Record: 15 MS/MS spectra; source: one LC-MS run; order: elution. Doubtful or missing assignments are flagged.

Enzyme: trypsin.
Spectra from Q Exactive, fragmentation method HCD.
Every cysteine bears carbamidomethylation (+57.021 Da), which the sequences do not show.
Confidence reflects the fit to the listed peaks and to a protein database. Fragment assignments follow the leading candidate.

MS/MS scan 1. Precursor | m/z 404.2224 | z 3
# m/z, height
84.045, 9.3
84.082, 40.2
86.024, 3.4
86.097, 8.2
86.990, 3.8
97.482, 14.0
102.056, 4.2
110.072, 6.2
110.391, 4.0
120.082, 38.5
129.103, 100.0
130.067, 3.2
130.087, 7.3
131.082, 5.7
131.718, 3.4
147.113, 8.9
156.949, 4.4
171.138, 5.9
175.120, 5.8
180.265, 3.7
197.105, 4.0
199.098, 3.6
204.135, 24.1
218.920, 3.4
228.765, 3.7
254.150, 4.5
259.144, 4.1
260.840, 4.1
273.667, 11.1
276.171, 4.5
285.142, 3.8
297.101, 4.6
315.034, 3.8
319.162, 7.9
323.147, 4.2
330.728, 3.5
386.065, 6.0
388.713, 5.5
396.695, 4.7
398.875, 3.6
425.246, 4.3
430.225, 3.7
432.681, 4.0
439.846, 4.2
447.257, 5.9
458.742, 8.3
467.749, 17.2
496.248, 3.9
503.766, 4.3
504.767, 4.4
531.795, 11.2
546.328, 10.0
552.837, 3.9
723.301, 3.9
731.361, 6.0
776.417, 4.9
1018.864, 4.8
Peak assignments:
ion	m/z
y(1) +K	147.11
y(2) +G	204.14
y(3) +D	319.16
y(4) +K	447.26
y(5) +V	546.33
y(5) 2+	273.67
y(7) +TE	776.42
y(7) 2+	388.71
y(9) 2+ +GT	467.75
y(10) 2+ +K	531.80
b(2) +FK	276.17
b(9) 2+	503.77
y(1)-H2O	129.10
y(1)-NH3	130.09
y(9)-H2O 2+	458.74
b(2)-NH3	259.14
Imm-E-H2O	84.05
Imm-K-NH3	84.08
Imm-E	102.06
Imm-F	120.08
Plausible peptides:
* FKGTTEVKDGK via the M+1 peak 99%
Modified residues: none | Theoretical neutral mass: 1208.6401 Da

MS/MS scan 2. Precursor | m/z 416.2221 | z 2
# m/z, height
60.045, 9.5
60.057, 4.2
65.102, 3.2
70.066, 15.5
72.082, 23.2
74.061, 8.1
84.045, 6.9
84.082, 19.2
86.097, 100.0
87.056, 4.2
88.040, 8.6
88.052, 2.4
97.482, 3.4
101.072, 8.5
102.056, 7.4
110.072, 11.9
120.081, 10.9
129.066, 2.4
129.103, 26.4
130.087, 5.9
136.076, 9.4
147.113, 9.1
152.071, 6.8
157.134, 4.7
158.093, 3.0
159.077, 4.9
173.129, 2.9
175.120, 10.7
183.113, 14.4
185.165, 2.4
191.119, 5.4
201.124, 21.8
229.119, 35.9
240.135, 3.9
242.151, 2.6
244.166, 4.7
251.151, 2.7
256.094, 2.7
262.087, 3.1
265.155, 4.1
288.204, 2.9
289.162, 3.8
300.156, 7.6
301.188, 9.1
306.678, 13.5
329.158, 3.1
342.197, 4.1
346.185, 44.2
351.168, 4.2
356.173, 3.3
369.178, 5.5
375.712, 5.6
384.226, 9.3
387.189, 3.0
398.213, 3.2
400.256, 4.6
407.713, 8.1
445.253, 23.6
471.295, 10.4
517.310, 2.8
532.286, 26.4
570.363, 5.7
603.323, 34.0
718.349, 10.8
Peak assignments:
ion	m/z
y(1) +K	147.11
y(2) +P	244.17
y(3) +G	301.19
y(4) +V	400.26
y(5) +A	471.30
y(6) +V	570.36
b(2) +M(+15.99)N	262.09
y(1)-H2O	129.10
y(1)-NH3	130.09
precursor-CH4SO 2+	384.23
precursor-NH3 2+	407.71
Imm-P	70.07
Imm-V	72.08
Imm-K-NH3	84.08
Imm-N	87.06
Plausible peptides:
* M(+15.99)NVAVGPK 85%
Modified residues: oxidation on M1 | Theoretical neutral mass: 830.4320 Da | Precursor mass error: -2.9 ppm

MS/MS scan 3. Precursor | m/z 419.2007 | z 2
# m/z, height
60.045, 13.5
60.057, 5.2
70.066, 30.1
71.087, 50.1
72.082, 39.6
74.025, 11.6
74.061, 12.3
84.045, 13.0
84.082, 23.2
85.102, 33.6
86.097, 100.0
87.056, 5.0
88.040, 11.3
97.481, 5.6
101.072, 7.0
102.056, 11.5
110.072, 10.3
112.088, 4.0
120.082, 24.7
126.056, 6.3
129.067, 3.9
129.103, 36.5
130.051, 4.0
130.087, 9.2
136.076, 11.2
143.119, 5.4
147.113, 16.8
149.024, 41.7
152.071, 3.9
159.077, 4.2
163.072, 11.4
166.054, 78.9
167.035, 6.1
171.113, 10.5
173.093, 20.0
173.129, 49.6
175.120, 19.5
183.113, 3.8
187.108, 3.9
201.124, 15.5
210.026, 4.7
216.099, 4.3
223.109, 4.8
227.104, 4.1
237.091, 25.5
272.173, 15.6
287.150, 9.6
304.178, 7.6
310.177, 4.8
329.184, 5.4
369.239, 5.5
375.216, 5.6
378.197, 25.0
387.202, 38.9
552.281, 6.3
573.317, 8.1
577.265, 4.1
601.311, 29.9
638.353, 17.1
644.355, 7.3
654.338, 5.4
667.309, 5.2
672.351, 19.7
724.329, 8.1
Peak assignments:
ion	m/z
y(1) +M(+15.99)	166.05
y(2) +A	237.09
b(2) +FR	304.18
b(3) +A	375.22
b(5) +PE	601.31
b(6) +A	672.35
y(2)-CH4SO	173.09
b(2)-NH3	287.15
b(6)-H2O	654.34
a(5)	573.32
a(6)	644.36
precursor-CH4SO 2+	387.20
Imm-P	70.07
Imm-E-H2O	84.05
Imm-E	102.06
Imm-R-NH3	112.09
Imm-F	120.08
Plausible peptides:
* FRAPEAM(+15.99) 95%
Modified residues: oxidation on M7 | Theoretical neutral mass: 836.3851 Da | Precursor mass error: +2.1 ppm

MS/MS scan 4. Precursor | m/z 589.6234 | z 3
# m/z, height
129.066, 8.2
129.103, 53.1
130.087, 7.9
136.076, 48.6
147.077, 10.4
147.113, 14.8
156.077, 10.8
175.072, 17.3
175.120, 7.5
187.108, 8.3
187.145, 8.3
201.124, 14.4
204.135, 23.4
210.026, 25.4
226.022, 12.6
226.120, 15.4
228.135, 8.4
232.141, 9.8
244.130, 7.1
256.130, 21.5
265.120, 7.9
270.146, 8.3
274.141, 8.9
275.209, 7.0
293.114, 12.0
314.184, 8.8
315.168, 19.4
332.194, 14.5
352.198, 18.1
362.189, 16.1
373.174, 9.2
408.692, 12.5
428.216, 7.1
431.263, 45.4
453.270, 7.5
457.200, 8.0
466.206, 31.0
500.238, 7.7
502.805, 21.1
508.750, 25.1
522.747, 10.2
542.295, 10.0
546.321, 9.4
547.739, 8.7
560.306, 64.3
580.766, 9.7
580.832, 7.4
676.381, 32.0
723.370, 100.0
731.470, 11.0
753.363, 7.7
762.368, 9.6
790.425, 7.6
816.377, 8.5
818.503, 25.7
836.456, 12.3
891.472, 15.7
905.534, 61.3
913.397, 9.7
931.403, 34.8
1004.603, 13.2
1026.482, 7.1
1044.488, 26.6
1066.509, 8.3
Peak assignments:
ion	m/z
y(1) +K	147.11
y(5)	560.31
y(6) +Y	723.37
y(6) 2+	362.19
y(7) +L	836.46
y(9) +DD	1066.51
y(13) 2+	762.37
b(2) +DK	244.13
b(3) +E	373.17
b(7)	816.38
b(7) 2+	408.69
b(8) +D	931.40
b(8) 2+	466.21
b(9) +L	1044.49
b(9) 2+	522.75
y(1)-H2O	129.10
y(1)-NH3	130.09
y(2)-NH3	201.12
y(13)-H2O 2+	753.36
b(2)-H2O	226.12
b(8)-H2O	913.40
b(8)-H2O 2+	457.20
b(9)-H2O	1026.48
int. VQ	228.14
Imm-Y	136.08
Plausible peptides:
* DKEKAEDDLYN(+0.98)VQAK 50%
* DKEKAEDDLYNVQ(+0.98)AK 45%

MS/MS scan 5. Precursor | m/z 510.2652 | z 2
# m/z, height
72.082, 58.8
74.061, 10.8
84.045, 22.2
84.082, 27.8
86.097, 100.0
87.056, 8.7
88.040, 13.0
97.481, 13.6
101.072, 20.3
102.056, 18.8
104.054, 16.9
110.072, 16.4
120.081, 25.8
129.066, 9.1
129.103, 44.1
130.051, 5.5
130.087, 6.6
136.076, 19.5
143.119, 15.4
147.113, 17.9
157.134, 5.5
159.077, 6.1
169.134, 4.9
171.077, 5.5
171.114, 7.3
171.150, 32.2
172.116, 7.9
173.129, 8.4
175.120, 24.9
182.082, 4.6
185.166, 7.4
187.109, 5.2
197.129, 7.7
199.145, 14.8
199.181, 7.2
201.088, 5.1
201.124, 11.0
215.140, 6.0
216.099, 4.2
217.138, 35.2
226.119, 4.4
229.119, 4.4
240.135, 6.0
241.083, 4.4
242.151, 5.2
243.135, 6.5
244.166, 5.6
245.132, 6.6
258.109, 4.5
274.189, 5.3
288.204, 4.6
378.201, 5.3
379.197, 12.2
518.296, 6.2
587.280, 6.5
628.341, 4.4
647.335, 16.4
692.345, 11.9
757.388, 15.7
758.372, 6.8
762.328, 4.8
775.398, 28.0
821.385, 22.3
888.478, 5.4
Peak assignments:
ion	m/z
y(1) +R	175.12
y(2) +I	288.20
y(4) +ET	518.30
y(5) +E	647.34
y(6) +Q	775.40
y(7) +L	888.48
b(2) +ML	245.13
y(6)-H2O	757.39
y(6)-NH3	758.37
y(6)-H2O 2+	379.20
a(2)	217.14
Imm-T	74.06
Imm-E-H2O	84.05
Imm-L/I	86.10
Imm-Q	101.07
Imm-E	102.06
Imm-M	104.05
Plausible peptides:
* MLQEETIR 99%
Modified residues: none | Theoretical neutral mass: 1018.5117 Da | Precursor mass error: +4.0 ppm

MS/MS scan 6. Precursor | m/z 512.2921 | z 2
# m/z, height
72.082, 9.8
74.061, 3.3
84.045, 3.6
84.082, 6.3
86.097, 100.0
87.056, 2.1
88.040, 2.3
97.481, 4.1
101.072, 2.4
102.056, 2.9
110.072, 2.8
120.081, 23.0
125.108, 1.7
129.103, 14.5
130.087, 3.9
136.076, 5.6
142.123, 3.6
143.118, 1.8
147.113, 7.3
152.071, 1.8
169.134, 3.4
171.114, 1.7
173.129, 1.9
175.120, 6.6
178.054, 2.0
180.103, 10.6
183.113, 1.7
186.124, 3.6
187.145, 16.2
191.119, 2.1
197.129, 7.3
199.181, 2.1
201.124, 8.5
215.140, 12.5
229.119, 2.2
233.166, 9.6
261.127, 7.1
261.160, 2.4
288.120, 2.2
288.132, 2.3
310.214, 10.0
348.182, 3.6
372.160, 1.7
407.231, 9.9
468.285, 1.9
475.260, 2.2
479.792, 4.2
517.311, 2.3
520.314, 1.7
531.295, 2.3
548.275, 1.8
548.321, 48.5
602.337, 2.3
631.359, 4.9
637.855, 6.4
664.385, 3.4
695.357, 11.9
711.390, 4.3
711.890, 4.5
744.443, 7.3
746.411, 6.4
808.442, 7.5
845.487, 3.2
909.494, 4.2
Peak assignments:
ion	m/z
y(1) +R	175.12
y(4) +LPY	548.32
y(5) +M(+15.99)	695.36
y(5) 2+	348.18
y(6) +L	808.44
b(2) +TL	215.14
b(4) +LM(+15.99)	475.26
y(4)-NH3	531.30
y(5)-CH4SO	631.36
y(6)-CH4SO	744.44
b(2)-H2O	197.13
b(3)-H2O	310.21
a(1)	74.06
a(2)	187.15
precursor-CH4SO 2+	479.79
int. LM(+15.99)	261.13
Imm-L/I	86.10
Imm-Y	136.08
Plausible peptides:
* TLLM(+15.99)LPYR via the M+1 peak 95%
Modified residues: oxidation on M4 | Theoretical neutral mass: 1021.5630 Da

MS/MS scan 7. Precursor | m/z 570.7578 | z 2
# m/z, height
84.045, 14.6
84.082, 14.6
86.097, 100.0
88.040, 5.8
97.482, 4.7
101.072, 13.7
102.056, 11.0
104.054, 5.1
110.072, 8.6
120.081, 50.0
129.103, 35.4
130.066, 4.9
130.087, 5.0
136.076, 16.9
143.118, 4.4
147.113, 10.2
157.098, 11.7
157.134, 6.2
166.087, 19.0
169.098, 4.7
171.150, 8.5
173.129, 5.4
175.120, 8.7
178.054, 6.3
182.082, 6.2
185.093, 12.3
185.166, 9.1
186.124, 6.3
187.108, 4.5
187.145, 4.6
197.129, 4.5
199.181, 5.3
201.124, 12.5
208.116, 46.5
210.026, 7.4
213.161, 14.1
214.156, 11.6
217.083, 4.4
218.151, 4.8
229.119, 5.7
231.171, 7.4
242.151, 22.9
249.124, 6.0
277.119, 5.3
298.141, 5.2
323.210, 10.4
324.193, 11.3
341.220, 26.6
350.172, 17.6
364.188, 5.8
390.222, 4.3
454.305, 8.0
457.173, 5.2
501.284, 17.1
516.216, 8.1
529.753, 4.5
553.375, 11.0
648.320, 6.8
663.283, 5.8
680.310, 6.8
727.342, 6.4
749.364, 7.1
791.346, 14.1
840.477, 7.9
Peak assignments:
ion	m/z
y(1) +F	166.09
y(3) +PS	350.17
b(2) +AP	169.10
b(3) +E	298.14
b(5) +AM(+15.99)	516.22
b(6) +F	663.28
b(7) +Q	791.35
b(7)-CH4SO	727.34
Imm-E-H2O	84.05
Imm-Q	101.07
Imm-E	102.06
Imm-M	104.05
Imm-F	120.08
Plausible peptides:
* APEAM(+15.99)FQPSF 75%

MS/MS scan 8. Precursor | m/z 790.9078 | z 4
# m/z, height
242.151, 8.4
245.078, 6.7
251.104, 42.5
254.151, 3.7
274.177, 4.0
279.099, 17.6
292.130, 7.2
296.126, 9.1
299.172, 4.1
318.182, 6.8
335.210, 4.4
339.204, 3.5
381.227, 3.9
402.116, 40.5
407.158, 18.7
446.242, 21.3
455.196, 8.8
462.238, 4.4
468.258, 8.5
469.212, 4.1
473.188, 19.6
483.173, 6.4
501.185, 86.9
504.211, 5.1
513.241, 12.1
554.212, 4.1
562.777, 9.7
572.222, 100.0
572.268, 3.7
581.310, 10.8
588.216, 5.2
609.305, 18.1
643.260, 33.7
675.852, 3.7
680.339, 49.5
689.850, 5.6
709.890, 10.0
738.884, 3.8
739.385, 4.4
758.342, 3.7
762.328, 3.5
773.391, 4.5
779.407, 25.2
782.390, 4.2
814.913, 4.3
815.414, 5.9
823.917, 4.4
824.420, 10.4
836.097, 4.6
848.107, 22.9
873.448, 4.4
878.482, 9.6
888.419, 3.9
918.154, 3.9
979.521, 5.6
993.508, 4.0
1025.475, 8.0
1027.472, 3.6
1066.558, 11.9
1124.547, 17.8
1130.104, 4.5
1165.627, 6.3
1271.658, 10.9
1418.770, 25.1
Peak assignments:
ion	m/z
y(3) +PHK	381.23
y(4) +S	468.26
y(6) +PD	680.34
y(7) +V	779.41
y(8) +V	878.48
y(9) +T	979.52
y(10) +S	1066.56
y(11) +V	1165.63
y(14) +PGV	1418.77
y(14) 2+	709.89
y(25) 2+	1271.66
y(25) 3+	848.11
y(27) 3+ +PI	918.15
b(2) +DY	279.10
b(3) +Q	407.16
b(4) +P	504.21
a(2)	251.10
int. VPG	254.15
int. QPI	339.20
Plausible peptides:
* DYQPIPGMSETATIHVPGVVSTVVPDSPHK via the M+2 peak 90%
Modified residues: none | Theoretical neutral mass: 3157.5754 Da

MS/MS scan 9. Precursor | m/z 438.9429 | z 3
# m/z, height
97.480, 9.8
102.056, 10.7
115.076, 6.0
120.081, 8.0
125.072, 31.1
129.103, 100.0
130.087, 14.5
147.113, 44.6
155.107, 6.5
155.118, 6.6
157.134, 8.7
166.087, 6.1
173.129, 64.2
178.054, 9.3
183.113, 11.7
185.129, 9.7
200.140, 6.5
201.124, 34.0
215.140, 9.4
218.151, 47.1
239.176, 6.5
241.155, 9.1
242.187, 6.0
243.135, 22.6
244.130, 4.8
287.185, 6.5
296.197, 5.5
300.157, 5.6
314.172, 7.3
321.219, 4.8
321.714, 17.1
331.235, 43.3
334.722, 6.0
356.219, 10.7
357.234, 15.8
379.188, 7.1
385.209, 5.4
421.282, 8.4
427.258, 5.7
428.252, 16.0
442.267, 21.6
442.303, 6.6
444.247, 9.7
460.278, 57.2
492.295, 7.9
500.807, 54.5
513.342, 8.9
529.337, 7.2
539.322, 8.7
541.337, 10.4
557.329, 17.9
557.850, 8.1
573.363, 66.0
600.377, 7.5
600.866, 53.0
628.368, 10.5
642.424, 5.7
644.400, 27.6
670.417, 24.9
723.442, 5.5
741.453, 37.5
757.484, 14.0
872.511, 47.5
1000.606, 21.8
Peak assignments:
ion	m/z
y(1) +K	147.11
y(2) +A	218.15
y(3) +L	331.24
y(4) +E	460.28
y(5) +L	573.36
y(5) 2+	287.19
y(6) +A	644.40
y(7) +L	757.48
y(8) +D	872.51
y(9) +K	1000.61
y(9) 2+	500.81
y(11) 2+ +SI	600.87
b(2) +LS	201.12
b(4) +IK	442.30
b(5) +D	557.33
b(6) +L	670.42
b(7) +A	741.45
b(9) 2+ +LE	492.30
y(1)-H2O	129.10
y(1)-NH3	130.09
y(2)-H2O	200.14
y(4)-H2O	442.27
b(2)-H2O	183.11
b(3)-H2O	296.20
b(5)-H2O	539.32
b(7)-H2O	723.44
a(2)	173.13
a(5)	529.34
a(6)	642.42
int. LA-CO	157.13
int. LA	185.13
int. LE-CO	215.14
int. IK	242.19
int. LE	243.14
int. KD	244.13
int. DLA	300.16
int. ALE	314.17
int. LEL	356.22
int. LALE	427.26
int. KDLA	428.25
int. SIKD	444.25
Imm-E	102.06
Plausible peptides:
* LSIKDLALELAK via the M+1 peak 99%
Modified residues: none | Theoretical neutral mass: 1312.7966 Da

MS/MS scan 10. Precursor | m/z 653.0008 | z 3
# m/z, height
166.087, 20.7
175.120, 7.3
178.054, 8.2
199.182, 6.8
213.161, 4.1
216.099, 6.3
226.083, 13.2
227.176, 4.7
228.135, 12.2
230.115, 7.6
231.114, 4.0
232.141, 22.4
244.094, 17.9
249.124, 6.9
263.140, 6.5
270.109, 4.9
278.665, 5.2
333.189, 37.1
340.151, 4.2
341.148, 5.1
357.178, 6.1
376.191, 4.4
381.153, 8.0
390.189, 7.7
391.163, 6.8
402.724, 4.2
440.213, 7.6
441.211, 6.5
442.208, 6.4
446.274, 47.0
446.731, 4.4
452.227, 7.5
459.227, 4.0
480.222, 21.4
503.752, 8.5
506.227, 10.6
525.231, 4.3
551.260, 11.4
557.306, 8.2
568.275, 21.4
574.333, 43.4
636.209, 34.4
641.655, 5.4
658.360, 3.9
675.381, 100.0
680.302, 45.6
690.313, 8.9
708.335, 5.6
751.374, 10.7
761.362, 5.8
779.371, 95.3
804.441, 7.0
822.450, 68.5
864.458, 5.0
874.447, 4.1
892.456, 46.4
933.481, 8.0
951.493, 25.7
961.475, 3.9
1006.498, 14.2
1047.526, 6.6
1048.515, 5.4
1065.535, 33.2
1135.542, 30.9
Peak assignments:
ion	m/z
y(1) +R	175.12
y(2) +G	232.14
y(3) +T	333.19
y(4) +L	446.27
y(5) +Q	574.33
y(6) +T	675.38
y(7) +F	822.45
y(8) +E	951.49
y(9) +N	1065.54
b(3) +AGD	244.09
b(4) +H	381.15
b(5) +V	480.22
b(6) +A	551.26
b(7) +E	680.30
b(8) +V	779.37
b(8) 2+	390.19
b(9) +L	892.46
b(9) 2+	446.73
b(10) +N	1006.50
b(10) 2+	503.75
b(11) +E	1135.54
b(11) 2+	568.28
y(5)-NH3	557.31
y(5)-H2O 2+	278.67
y(6)-NH3	658.36
y(7)-H2O	804.44
y(7)-H2O 2+	402.72
y(8)-H2O	933.48
y(9)-H2O	1047.53
y(9)-NH3	1048.52
b(3)-H2O	226.08
b(8)-H2O	761.36
b(9)-H2O	874.45
a(3)	216.10
a(5)	452.23
a(8)	751.37
a(9)	864.46
int. VL	213.16
int. LN	228.14
int. TQ	230.12
int. FT-H2O	231.11
int. FT	249.12
int. LNE	357.18
int. NEF	391.16
int. EFTQ	506.23
Plausible peptides:
* AGDHVAEVLNEFTQLTGR 99%
Modified residues: none | Theoretical neutral mass: 1955.9701 Da | Precursor mass error: +5.3 ppm

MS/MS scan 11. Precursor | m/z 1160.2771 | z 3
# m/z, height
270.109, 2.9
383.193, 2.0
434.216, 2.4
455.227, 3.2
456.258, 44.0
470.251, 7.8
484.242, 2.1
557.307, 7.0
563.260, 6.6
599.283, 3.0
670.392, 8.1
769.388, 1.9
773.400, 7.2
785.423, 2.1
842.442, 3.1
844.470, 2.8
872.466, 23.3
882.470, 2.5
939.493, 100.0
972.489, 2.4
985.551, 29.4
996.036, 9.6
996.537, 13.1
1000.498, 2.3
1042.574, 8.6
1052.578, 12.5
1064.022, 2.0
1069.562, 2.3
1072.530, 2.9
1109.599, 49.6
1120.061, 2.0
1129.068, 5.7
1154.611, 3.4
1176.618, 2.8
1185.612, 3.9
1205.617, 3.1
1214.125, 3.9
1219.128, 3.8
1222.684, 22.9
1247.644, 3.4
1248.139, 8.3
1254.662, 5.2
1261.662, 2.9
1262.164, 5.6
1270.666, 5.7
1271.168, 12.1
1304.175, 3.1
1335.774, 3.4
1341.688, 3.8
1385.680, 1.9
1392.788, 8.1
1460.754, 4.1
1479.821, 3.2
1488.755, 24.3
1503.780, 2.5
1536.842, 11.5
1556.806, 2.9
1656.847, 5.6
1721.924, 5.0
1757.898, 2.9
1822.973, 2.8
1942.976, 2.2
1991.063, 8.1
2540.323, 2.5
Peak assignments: none
Plausible peptides: no reliable match

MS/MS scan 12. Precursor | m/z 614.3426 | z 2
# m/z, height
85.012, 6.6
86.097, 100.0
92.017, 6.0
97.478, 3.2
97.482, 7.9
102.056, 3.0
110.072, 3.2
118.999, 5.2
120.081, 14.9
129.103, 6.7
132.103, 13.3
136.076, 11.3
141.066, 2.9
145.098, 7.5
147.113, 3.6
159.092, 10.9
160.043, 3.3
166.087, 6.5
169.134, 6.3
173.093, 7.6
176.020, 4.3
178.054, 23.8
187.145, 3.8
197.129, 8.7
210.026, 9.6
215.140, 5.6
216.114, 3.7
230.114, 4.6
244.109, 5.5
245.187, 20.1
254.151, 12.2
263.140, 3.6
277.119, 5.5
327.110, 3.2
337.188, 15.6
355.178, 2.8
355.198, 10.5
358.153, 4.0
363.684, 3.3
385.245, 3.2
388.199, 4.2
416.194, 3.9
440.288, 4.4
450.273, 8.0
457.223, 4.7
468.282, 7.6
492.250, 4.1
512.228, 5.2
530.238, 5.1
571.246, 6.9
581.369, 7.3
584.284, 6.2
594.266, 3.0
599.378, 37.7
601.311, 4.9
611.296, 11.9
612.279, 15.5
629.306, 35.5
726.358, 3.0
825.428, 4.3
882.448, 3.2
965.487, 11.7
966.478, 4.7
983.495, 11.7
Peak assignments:
ion	m/z
y(1) +L	132.10
y(2) +L	245.19
y(6)	599.38
b(2) +TA	173.09
b(3) +G	230.11
b(4) +W	416.19
b(5) +N	530.24
b(6) +V	629.31
b(7) +P	726.36
b(8) +V	825.43
b(9) +G	882.45
b(10) +T	983.50
y(4)-H2O	385.25
y(6)-H2O	581.37
b(5)-H2O	512.23
b(6)-H2O	611.30
b(6)-NH3	612.28
b(10)-H2O	965.49
b(10)-NH3	966.48
a(2)	145.10
a(4)	388.20
a(6)	601.31
int. VP-CO	169.13
int. TL-CO	187.15
int. VP	197.13
int. TL	215.14
int. GW-CO	216.11
int. GW	244.11
int. PVG	254.15
int. PVGT	355.20
int. GWN	358.15
int. GWNV	457.22
int. PVGTL	468.28
Imm-L/I	86.10
Imm-W	159.09
Plausible peptides:
* TAGWNVPVGTLL 99%
Modified residues: none | Theoretical neutral mass: 1226.6659 Da | Precursor mass error: +3.8 ppm

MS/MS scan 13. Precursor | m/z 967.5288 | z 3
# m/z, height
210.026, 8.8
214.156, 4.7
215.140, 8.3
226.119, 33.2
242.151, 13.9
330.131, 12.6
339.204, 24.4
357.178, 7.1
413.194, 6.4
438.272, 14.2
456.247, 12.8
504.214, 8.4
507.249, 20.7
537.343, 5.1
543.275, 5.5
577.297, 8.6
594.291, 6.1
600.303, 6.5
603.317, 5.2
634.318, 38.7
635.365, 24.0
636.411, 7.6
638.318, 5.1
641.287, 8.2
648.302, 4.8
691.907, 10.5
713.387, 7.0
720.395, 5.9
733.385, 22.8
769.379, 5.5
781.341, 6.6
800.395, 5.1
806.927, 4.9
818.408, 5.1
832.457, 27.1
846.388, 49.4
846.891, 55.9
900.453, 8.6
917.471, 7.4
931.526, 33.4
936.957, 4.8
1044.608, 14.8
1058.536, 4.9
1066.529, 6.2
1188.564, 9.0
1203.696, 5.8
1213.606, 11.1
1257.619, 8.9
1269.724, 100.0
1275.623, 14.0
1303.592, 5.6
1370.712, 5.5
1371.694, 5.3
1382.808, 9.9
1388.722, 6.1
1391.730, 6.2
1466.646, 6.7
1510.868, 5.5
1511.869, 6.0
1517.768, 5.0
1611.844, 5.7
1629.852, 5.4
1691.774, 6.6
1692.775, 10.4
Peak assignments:
ion	m/z
y(6)	577.30
y(7) +G	634.32
y(8) +V	733.39
y(9) +V	832.46
y(10) +V	931.53
y(11) +I	1044.61
y(13) +PQ	1269.72
y(13) 2+	635.37
y(14) +L	1382.81
y(14) 2+	691.91
y(15) +Q	1510.87
b(2) +LQ	242.15
b(3) +D	357.18
b(4) +V	456.25
b(5) +F	603.32
b(7) +NT	818.41
b(8) +V	917.47
b(12)	1275.62
b(13) +I	1388.72
b(15) +QL	1629.85
b(7)-H2O	800.40
b(8)-NH3	900.45
b(12)-H2O	1257.62
b(13)-H2O	1370.71
b(13)-NH3	1371.69
b(15)-H2O	1611.84
a(2)	214.16
int. PQ	226.12
int. QLP	339.20
int. PQIV	438.27
int. PQIVV	537.34
int. PQIVVV	636.41
y(15) isotope	1511.87
Plausible peptides:
* LQDVFNTVGTEAIQLPQIVVVGAQSSGK via the M+2 peak 99%
Modified residues: none | Theoretical neutral mass: 2897.5498 Da

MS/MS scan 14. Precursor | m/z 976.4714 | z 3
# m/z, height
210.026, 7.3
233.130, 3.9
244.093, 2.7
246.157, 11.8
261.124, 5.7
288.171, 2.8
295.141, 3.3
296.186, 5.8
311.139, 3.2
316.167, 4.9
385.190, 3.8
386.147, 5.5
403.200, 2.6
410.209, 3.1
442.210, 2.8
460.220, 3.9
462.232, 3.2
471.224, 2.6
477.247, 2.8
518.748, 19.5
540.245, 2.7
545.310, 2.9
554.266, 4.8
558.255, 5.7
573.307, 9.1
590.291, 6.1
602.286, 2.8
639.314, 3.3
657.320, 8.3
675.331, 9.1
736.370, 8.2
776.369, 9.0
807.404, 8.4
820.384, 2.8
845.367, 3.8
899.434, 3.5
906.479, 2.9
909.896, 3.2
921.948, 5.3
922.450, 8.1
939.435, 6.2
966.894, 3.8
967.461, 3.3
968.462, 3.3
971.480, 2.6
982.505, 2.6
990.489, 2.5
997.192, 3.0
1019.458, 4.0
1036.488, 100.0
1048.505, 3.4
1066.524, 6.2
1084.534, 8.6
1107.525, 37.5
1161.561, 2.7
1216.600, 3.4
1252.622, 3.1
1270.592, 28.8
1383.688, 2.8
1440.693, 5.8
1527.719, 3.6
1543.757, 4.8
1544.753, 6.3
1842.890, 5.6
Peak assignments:
ion	m/z
y(2) +AR	246.16
y(4) +TD	462.23
y(5) +Q	590.29
y(6) +W	776.37
y(7) +Y	939.44
y(8) +P	1036.49
y(8) 2+	518.75
y(9) +A	1107.53
y(9) 2+	554.27
y(10) +Y	1270.59
y(12) +GL	1440.69
y(13) +S	1527.72
y(16) +PAF	1842.89
y(16) 2+	921.95
y(17) 2+ +V	971.48
b(8)	675.33
b(11) +YFV	1084.53
b(13) +PA	1252.62
b(16) +FSG	1543.76
y(8)-NH3	1019.46
b(7)-H2O	558.26
b(8)-H2O	657.32
b(9)-H2O	820.38
b(10)-H2O	967.46
b(11)-H2O	1066.52
int. PY-CO	233.13
int. PY	261.12
int. YF	311.14
int. PAF	316.17
int. PAFS	403.20
int. VYF	410.21
int. PAFSG	460.22
int. PAFSGL	573.31
y(16) 2+ isotope	922.45
b(10)-H2O isotope	968.46
b(16) isotope	1544.75
Plausible peptides:
* SVSSSAGVYFVPAFSGLYAPYWQTDAR via the M+1 peak 90%
Modified residues: none | Theoretical neutral mass: 2925.3974 Da

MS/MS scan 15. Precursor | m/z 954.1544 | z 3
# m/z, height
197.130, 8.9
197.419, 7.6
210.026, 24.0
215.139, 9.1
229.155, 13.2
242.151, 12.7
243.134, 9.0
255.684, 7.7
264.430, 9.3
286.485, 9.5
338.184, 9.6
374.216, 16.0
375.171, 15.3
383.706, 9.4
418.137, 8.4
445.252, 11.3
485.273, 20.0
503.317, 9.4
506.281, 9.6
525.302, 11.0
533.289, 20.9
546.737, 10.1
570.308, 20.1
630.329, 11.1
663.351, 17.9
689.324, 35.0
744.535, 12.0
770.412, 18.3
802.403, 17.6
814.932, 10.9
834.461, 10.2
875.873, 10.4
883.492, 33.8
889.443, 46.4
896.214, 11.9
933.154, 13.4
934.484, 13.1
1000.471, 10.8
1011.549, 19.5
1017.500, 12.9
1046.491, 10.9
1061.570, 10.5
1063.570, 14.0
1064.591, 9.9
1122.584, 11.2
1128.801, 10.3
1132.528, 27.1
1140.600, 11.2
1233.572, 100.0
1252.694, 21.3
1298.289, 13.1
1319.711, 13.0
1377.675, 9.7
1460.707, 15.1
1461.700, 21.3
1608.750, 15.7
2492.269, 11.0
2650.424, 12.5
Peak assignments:
ion	m/z
y(3) +QAR	374.22
y(4) +A	445.25
y(6) +DE	689.32
y(7) +L	802.40
y(8) +S	889.44
y(9) +Q	1017.50
y(10) +D	1132.53
y(11) +T	1233.57
y(13) +NI	1460.71
b(4)	485.27
b(7) +GDI	770.41
b(8) +L	883.49
b(9) +Q	1011.55
b(9) 2+	506.28
b(10) 2+ +Q	570.31
b(11) +I	1252.69
y(9)-NH3	1000.47
b(10)-NH3	1122.58
int. IT-H2O	197.13
int. IT	215.14
int. LQ	242.15
int. IM(+15.99)N	375.17
y(13) isotope	1461.70
Plausible peptides:
* KQDIGDILQQIM(+15.99)NITDQSLDEAQAR via the M+1 peak 90%
Modified residues: oxidation on M12 | Theoretical neutral mass: 2858.4080 Da